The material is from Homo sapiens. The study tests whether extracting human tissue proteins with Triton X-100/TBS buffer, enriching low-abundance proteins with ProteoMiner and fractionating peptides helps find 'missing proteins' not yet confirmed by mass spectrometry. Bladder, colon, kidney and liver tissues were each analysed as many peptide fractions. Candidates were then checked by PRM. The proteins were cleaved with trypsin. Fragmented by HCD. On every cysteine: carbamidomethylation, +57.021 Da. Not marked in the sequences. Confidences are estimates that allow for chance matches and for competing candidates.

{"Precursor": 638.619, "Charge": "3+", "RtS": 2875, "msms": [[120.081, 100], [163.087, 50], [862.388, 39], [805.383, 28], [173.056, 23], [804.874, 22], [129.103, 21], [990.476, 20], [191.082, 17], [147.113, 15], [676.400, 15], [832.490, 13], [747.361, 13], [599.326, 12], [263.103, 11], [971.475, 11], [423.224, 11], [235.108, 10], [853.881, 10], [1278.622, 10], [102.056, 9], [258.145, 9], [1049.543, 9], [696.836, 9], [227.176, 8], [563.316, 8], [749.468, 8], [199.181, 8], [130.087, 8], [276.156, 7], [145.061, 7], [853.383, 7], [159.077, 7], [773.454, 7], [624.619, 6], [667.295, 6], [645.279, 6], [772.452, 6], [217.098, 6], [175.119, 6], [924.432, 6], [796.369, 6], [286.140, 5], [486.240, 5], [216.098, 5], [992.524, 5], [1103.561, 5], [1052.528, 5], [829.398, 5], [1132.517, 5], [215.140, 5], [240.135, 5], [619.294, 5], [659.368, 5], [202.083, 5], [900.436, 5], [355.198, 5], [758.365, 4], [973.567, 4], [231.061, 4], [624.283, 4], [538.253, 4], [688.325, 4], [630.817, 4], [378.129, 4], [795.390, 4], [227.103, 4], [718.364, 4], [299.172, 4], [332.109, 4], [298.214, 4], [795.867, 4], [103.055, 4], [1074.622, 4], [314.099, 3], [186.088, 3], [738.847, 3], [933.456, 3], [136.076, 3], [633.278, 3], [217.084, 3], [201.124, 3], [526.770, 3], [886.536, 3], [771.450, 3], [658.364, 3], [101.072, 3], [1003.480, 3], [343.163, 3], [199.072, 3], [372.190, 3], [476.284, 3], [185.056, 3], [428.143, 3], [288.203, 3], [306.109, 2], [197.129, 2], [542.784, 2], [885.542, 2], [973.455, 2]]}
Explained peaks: 147.113 (y1 +K) | 276.156 (y2 +E) | 423.224 (y3 +F) | 538.253 (y4 +D) | 667.295 (y5 +E) | 795.390 (y6 +K) | 924.432 (y7 +E) | 1052.528 (y8 +K) | 526.770 (y8++) | 1278.622 (y10 +PE) | 696.836 (y11++ +N) | 747.361 (y12++ +T) | 804.874 (y13++ +D) | 862.388 (y14++ +D) | 191.082 (b1 +[Carbamyl]-F) | 306.109 (b2 +D) | 624.283 (b10++) | 129.103 (y1-H2O) | 130.087 (y1-NH3) | 258.145 (y2-H2O) | 688.325 (y11-NH3++) | 738.847 (y12-NH3++) | 795.867 (y13-H2O++) | 853.383 (y14-H2O++) | 853.881 (y14-NH3++) | 163.087 (a1) | 199.072 (int. DT-H2O) | 216.098 (int. TN) | 217.084 (int. DT) | 227.103 (int. PE) | 231.061 (int. DD) | 235.108 (int. DF-CO) | 263.103 (int. DF) | 314.099 (int. DDT-H2O) | 332.109 (int. DDT) | 355.198 (int. PEK) | 102.056 (imm(E)) | 120.081 (imm(F)) | 796.369 (y13-H2O++ iso1) | 805.383 (y13++ iso1)
Match: [Carbamyl]-FDDTNPEKEKEDFEK, probability 99%
Chemical formula: C82H120N20O33
Calculated monoisotopic mass: 1912.8327 Da
Share of listed intensity explained: 59%
Taxon: Homo sapiens
Stretches of unproven order: P6-E7